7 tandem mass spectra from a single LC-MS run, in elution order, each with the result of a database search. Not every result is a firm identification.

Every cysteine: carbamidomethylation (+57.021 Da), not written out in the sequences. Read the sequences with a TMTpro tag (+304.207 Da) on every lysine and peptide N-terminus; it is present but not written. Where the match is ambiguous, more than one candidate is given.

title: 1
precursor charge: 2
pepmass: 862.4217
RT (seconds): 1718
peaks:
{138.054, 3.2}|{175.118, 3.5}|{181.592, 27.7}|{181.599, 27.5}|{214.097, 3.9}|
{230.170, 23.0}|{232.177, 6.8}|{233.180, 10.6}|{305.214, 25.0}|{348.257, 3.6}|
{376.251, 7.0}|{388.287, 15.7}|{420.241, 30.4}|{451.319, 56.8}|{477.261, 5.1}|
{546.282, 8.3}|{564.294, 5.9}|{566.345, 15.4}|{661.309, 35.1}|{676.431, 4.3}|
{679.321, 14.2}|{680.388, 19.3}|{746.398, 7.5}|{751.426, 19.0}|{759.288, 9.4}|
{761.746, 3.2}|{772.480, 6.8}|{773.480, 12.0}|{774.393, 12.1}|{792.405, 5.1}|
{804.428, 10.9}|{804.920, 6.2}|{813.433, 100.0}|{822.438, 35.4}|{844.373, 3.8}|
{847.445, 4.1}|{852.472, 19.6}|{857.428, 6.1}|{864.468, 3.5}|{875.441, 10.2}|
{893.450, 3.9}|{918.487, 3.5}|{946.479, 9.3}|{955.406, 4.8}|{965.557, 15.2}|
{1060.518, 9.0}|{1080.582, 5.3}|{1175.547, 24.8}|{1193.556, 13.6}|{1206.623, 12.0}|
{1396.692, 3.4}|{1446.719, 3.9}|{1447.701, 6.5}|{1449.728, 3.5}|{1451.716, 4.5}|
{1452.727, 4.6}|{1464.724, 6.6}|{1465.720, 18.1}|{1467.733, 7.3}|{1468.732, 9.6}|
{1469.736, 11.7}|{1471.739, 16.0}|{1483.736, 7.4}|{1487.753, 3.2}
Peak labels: y1 +K at 451.319 | y2 +D at 566.345 | y3 +N at 680.388 | y4 +A at 751.426 | y5 +T at 852.472 | y6 +I at 965.557 | y7 +D at 1080.582 | b1 +D at 420.241 | b2 +G at 477.261 | b4 +S[Phospho]D at 759.288 | y9-H3PO4 at 1206.623 | b3-H3PO4 at 546.282 | b4-H3PO4 at 661.309 | b5-H3PO4 at 774.393 | b6-H3PO4 at 875.441 | b6-H2O at 955.406 | b7-H3PO4 at 946.479 | b8-H3PO4 at 1060.518 | b9-H3PO4 at 1175.547 | precursor-H3PO4++ at 813.433 | whole tag at 305.214
Candidate: DGS[Phospho]DITANDK
Conf.: confident, 99%
Could also be: none
Elemental formula: C56[13C]14H117N14[15N]4O29P | Monoisotopic mass: 1722.8323 Da | Mass error: -2.0 ppm | Share of listed intensity explained: 53% | Stretches of unproven order: none

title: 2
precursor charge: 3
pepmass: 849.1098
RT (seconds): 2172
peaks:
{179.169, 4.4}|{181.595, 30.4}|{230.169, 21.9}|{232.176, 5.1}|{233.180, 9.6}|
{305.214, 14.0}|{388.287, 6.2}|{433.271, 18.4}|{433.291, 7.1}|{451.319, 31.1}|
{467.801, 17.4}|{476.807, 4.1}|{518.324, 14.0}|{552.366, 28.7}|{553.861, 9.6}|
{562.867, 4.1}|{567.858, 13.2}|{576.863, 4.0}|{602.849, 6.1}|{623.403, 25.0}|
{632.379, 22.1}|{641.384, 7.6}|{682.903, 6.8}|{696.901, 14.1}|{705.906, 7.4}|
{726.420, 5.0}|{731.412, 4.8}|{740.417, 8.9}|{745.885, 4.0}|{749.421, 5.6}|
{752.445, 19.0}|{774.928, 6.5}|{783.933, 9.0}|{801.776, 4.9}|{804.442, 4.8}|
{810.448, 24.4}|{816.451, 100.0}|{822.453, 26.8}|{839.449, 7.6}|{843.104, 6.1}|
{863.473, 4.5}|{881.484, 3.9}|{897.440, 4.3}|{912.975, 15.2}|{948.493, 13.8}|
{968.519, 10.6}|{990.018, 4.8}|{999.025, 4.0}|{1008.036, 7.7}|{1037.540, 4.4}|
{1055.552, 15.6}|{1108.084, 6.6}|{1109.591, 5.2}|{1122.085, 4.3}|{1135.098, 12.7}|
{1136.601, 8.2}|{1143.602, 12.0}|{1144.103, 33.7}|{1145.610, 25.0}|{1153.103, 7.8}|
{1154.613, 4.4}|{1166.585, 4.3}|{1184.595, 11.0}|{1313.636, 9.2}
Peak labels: y1 +K at 451.319 | y2 +T at 552.366 | y3 +A at 623.403 | y4 +E at 752.445 | y5 +E at 881.484 | y6 +S at 968.519 | y7 +S at 1055.552 | y8 +E at 1184.595 | y9 +E at 1313.636 | b1 +Q at 433.271 | b2++ +K at 433.291 | b7++ at 745.885 | b10++ +SSE at 897.440 | y5-H2O at 863.473 | y7-H2O at 1037.540 | y8-H2O at 1166.585 | y13-H3PO4++ at 1008.036 | b3-H3PO4++ at 467.801 | b4-H3PO4++ at 518.324 | b5-H3PO4++ at 567.858 | b6-H3PO4++ at 632.379 | b7-H3PO4++ at 696.901 | b8-H3PO4++ at 740.417 | b9-H3PO4++ at 783.933 | b11-H3PO4++ at 912.975 | b12-H3PO4++ at 948.493 | b13-H3PO4++ at 999.025 | precursor-H3PO4+++ at 816.451 | precursor-H2O+++ at 843.104 | whole tag at 305.214
Candidate: QKS[Phospho]TVEESSEEATK
Conf.: leaning, 70%
Could also be: QKST[Phospho]VEESSEEATK, doubtful, 25%
Localization is not certain.

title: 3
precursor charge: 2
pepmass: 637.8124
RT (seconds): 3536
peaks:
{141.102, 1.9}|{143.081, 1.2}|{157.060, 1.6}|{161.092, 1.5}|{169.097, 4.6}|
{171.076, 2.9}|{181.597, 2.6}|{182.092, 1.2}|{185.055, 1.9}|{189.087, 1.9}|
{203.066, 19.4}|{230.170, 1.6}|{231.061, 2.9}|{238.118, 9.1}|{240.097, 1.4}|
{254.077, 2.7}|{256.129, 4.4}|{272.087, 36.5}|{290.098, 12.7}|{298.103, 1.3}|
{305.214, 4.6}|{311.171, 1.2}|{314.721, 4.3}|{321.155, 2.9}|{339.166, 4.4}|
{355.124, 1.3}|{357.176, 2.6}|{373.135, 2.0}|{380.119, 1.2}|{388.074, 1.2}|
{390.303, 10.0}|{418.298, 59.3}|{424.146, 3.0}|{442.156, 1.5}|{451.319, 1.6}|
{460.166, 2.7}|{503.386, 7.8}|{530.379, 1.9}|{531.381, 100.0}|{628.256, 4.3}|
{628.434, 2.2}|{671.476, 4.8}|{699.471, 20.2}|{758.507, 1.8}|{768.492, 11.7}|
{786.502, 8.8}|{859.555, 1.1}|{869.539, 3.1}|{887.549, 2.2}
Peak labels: y3 +SS[Phospho]D at 388.074 | b1 +L at 418.298 | b2 +I at 531.381 | b3 +P at 628.434 | b4 +A at 699.471 | b5 +S at 786.502 | b6 +T at 887.549 | y2-H3PO4 at 203.066 | y3-H3PO4 at 290.098 | b5-H2O at 768.492 | b6-H2O at 869.539 | a1 at 390.303 | a2 at 503.386 | a4 at 671.476 | a5 at 758.507 | a6 at 859.555 | int(PA-CO) at 141.102 | int(ST-CO) at 161.092 | int(PA) at 169.097 | int(ST-H2O) at 171.076 | int(ST) at 189.087 | int(PAS-H2O) at 238.118 | int(PAS) at 256.129 | int(PAST) at 357.176 | whole tag at 305.214
Candidate: LIPASTSS[Phospho]D
Conf.: leaning, 65%
Could also be: LIPASTS[Phospho]SD, doubtful, 35%
Localization is not certain.

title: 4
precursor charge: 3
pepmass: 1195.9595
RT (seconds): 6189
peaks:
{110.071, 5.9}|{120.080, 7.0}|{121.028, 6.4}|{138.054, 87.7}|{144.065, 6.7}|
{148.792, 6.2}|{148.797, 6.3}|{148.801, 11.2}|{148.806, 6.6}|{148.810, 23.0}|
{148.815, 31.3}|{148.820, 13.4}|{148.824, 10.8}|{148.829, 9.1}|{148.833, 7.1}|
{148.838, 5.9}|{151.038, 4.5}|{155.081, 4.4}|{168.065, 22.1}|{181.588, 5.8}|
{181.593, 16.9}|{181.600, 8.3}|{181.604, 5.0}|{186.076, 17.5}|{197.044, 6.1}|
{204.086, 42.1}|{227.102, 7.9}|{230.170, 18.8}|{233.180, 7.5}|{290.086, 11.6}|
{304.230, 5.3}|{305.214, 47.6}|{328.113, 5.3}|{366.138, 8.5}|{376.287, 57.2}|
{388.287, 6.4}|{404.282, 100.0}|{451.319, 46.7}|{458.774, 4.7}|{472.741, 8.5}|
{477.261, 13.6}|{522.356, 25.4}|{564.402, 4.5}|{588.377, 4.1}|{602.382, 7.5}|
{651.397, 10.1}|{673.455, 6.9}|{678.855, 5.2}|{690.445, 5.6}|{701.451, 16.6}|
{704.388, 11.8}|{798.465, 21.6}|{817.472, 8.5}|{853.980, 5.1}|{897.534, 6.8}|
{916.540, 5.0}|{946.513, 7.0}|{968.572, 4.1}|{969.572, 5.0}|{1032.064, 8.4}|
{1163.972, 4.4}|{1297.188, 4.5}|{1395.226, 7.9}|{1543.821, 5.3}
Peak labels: y1 +K at 451.319 | y2 +A at 522.356 | y3 +E at 651.397 | y4 +F at 798.465 | y5 +V at 897.534 | y6 +A at 968.572 | b1 +V at 404.282 | b3 +PT at 602.382 | b4 +V at 701.451 | b18-NH3++ at 1032.064 | a1 at 376.287 | a4 at 673.455 | immonium F at 120.080 | whole tag at 305.214 | y6 M+1 at 969.572
Candidate: VPTVPPRPGSSLSGSIENLES[Phospho]EAVFEAK
Conf.: tentative, 45%
Could also be: VPTVPPRPGSSLS[Phospho]GSIENLESEAVFEAK, doubtful, 15%; VPTVPPRPGSSLSGS[Phospho]IENLESEAVFEAK, doubtful, 15%; VPTVPPRPGSS[Phospho]LSGSIENLESEAVFEAK, doubtful, 10%
Localization is not certain.

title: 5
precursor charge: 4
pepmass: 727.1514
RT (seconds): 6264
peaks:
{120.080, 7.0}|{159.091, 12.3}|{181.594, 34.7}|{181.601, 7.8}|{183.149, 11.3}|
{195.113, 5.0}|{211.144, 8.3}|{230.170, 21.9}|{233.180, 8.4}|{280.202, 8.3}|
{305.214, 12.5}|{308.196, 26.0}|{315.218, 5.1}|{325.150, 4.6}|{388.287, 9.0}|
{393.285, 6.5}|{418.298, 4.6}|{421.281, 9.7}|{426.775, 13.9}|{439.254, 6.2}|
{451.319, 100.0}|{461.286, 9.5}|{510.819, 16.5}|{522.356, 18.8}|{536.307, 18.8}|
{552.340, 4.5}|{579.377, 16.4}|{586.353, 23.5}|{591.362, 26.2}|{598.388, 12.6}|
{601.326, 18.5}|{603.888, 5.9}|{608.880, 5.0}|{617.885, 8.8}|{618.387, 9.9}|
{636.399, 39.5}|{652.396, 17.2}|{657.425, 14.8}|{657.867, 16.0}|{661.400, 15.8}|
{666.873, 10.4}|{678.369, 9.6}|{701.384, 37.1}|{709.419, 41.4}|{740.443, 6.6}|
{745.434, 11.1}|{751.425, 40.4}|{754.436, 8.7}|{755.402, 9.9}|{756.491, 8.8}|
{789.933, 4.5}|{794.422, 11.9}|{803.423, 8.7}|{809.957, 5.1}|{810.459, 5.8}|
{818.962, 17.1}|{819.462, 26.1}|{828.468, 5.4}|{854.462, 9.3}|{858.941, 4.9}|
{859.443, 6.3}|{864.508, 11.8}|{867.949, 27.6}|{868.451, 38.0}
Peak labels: y1 +K at 451.319 | y2 +A at 522.356 | y3 +G at 579.377 | y4 +G at 636.399 | y5 +D at 751.425 | y6 +I at 864.508 | y9++ +PPL at 586.353 | b2++ +KD at 426.775 | b6++ at 666.873 | b8++ +SW at 803.423 | b9++ +E at 867.949 | y4-H2O at 618.387 | b3-H3PO4++ at 461.286 | b4-H3PO4++ at 510.819 | b5-H2O++ at 601.326 | b6-H3PO4++ at 617.885 | b6-H2O++ at 657.867 | b7-H3PO4++ at 661.400 | b7-H2O++ at 701.384 | b8-H3PO4++ at 754.436 | b8-H2O++ at 794.422 | b9-H3PO4++ at 818.962 | b9-H2O++ at 858.941 | b9-NH3++ at 859.443 | int(PL-CO) at 183.149 | int(PP) at 195.113 | int(PL) at 211.144 | int(PPL) at 308.196 | int(PPLI) at 421.281 | int(PLID) at 439.254 | int(PPLID) at 536.307 | immonium W at 159.091 | whole tag at 305.214 | b9-H3PO4++ M+1 at 819.462 | b9++ M+1 at 868.451
Candidate: KDS[Phospho]VTLSWEPPLIDGGAK
Conf.: confident, 98%
Could also be: none
Elemental formula: C110[13C]21H213N24[15N]6O40P | Monoisotopic mass: 2904.5820 Da | Mass error: -1.9 ppm | Share of listed intensity explained: 67% | Stretches of unproven order: K1-D2, S3-L6, S7-W8, P10-L12

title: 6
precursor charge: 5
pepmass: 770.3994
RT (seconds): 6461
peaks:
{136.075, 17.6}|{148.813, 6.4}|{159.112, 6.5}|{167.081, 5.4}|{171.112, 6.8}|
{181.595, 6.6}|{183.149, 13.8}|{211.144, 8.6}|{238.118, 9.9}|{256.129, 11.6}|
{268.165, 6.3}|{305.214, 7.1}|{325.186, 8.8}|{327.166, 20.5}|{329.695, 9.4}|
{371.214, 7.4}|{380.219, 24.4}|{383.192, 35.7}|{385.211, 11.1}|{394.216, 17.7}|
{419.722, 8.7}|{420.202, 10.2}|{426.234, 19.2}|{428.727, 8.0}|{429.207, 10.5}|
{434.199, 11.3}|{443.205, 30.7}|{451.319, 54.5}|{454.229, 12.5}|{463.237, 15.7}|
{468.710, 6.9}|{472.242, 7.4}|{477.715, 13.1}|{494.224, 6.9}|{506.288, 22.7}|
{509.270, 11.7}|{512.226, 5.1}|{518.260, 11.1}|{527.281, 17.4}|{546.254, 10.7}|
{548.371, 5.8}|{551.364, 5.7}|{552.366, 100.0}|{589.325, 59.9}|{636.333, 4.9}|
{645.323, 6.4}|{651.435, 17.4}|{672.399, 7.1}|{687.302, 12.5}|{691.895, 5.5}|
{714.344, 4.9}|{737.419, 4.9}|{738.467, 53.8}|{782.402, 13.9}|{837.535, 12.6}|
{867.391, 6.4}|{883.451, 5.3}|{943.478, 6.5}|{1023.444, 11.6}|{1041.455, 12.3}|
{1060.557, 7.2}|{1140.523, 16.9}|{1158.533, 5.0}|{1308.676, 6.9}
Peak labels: y1 +K at 451.319 | y2 +T at 552.366 | y3 +V at 651.435 | y4 +S at 738.467 | y5 +V at 837.535 | y10++ at 691.895 | b2 +SN at 506.288 | b3 +T[Phospho] at 687.302 | b8 at 1158.533 | b3-H3PO4 at 589.325 | b5-H2O at 867.391 | b7-H2O at 1041.455 | b8-H3PO4 at 1060.557 | b8-H2O at 1140.523 | int(AV) at 171.112 | int(PL-CO) at 183.149 | int(PL) at 211.144 | int(PSA-H2O) at 238.118 | int(PSA) at 256.129 | int(PLG) at 268.165 | int(PLN) at 325.186 | int(PSAA) at 327.166 | int(PLGD) at 383.192 | int(TPLN) at 426.234 | int(PLNE) at 454.229 | int(PTSSV) at 472.242 | int(PSAAVT) at 527.281 | int(PLGDY) at 546.254 | int(PLGDYV) at 645.323 | immonium Y at 136.075 | whole tag at 305.214
Candidate: SNT[Phospho]PTSSVPSAAVTPLNESLQPLGDYVSVTK
Conf.: fairly confident, 90%
Could also be: none
Elemental formula: C153[13C]14H274N37[15N]4O59P | Monoisotopic mass: 3846.9789 Da | Mass error: -4.8 ppm | Share of listed intensity explained: 65% | Stretches of unproven order: S1-N2, P4-V8, P9-Q21, P22-Y26

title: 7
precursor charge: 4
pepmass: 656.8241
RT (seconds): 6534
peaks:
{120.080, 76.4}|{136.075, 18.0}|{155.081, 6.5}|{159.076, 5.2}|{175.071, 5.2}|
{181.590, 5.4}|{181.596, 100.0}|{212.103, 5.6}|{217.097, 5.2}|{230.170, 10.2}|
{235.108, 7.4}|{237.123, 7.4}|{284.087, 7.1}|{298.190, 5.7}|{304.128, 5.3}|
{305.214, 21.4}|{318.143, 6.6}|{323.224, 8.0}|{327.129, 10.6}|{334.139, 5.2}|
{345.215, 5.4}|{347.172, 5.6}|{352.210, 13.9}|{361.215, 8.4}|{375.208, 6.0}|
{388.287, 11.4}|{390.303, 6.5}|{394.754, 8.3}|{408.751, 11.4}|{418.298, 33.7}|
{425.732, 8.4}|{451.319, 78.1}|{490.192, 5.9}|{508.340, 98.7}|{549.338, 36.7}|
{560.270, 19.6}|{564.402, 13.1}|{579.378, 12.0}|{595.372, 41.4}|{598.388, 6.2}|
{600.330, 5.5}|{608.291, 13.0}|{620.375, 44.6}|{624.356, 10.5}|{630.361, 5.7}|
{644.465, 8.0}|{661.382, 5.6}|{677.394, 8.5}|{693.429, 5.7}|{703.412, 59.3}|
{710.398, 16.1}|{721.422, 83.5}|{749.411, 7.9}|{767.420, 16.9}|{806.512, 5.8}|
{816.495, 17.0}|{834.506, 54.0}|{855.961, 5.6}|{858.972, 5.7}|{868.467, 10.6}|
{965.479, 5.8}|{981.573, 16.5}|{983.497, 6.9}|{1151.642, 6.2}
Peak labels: y1 +K at 451.319 | y2 +G at 508.340 | y3 +S at 595.372 | y3++ at 298.190 | y4 +D at 710.398 | y5 +G at 767.420 | y6 +T at 868.467 | y7 +D at 983.497 | b1 +L at 418.298 | b2 +M at 549.338 | b3 +A at 620.375 | b4 +T at 721.422 | b5 +L at 834.506 | b6 +F at 981.573 | y5-H2O at 749.411 | y5-H2O++ at 375.208 | y6-H2O++ at 425.732 | y7-H2O at 965.479 | b4-H2O at 703.412 | b5-H2O at 816.495 | b8-H3PO4 at 1151.642 | a1 at 390.303 | a4 at 693.429 | a5 at 806.512 | int(AS) at 159.076 | int(YA) at 235.108 | immonium F at 120.080 | immonium Y at 136.075 | whole tag at 305.214
Candidate: LMATLFS[Phospho]TYASADTGDSGK
Conf.: tentative, 45%
Could also be: LMATLFSTYAS[Phospho]ADTGDSGK, doubtful, 30%; LMATLFST[Phospho]YASADTGDSGK, doubtful, 20%
Localization is not certain.

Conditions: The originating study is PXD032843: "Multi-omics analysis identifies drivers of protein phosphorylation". Source species: Mus musculus. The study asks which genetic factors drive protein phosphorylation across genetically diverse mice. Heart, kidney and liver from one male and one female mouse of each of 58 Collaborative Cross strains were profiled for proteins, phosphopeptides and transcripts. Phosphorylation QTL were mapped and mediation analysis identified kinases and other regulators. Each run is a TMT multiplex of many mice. The sample: strain: Collaborative Cross strains (mixed in multiplex); material: heart; treatment: fasted 6 hours; extract: Fe-NTA phosphopeptide enrichment; multiplexed samples: male and female mice of 58 Collaborative Cross strains plus pooled reference. The sample was digested using trypsin. Peptide fragmentation: HCD.